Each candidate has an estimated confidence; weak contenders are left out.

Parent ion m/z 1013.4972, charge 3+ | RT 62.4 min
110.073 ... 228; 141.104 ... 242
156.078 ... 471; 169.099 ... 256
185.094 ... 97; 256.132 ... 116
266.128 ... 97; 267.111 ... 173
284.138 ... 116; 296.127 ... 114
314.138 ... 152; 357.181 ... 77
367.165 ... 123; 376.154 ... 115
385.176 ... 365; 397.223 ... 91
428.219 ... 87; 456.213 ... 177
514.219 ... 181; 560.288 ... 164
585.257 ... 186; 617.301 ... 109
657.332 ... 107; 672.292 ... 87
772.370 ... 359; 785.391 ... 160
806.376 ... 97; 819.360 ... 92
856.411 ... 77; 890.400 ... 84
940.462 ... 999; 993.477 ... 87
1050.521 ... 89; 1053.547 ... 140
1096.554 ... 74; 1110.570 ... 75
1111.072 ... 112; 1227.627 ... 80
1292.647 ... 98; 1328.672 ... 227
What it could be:
1. APSEAESFALEVQDHVFQIPAPDYLQH - 99%
Theoretical neutral mass: 3037.4458 Da; Precursor error: +7.9 ppm; Matched intensity: 93%; Backbone bonds with an ion: 17 of 26; Source protein: PDCD10 and GCKIII kinases-associated protein 1 (PGCKA1, Q8IY42); Organism: Homo sapiens; Neutral mass: 3037.470 Da; Residues the ladder does not order: A1-P2, L10-H15, F17-Q18, P20-A21, P22-D23
Fragment ions: 110.073 (imm(H)) | 141.104 (a2) | 156.078 (y1) | 169.099 (b2) | 185.094 (internal PS) | 256.132 (b3) | 266.128 (y2-H2O) | 267.111 (y2-NH3) | 284.138 (y2) | 296.127 (internal PSE-H2O) | 314.138 (internal PSE) | 357.181 (a4) | 367.165 (b4-H2O) | 376.154 (internal PDY) | 385.176 (b4) | 397.223 (y3) | 428.219 (a5) | 456.213 (b5) | 514.219 (internal PSEAE) | 560.288 (y4) | 585.257 (b6) | 617.301 (internal PDYLQ) | 657.332 (internal PAPDYL) | 672.292 (b7) | 772.370 (y6) | 806.376 (b15²⁺) | 819.360 (b8) | 890.400 (b9) | 940.462 (y8) | 993.477 (b18²⁺) | 1053.547 (y9) | 1110.570 (y19²⁺) | 1111.072 (y19²⁺ 13C) | 1227.627 (y21²⁺) | 1328.672 (y11)

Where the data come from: Sample origin: Homo sapiens. Precursors were fragmented using HCD.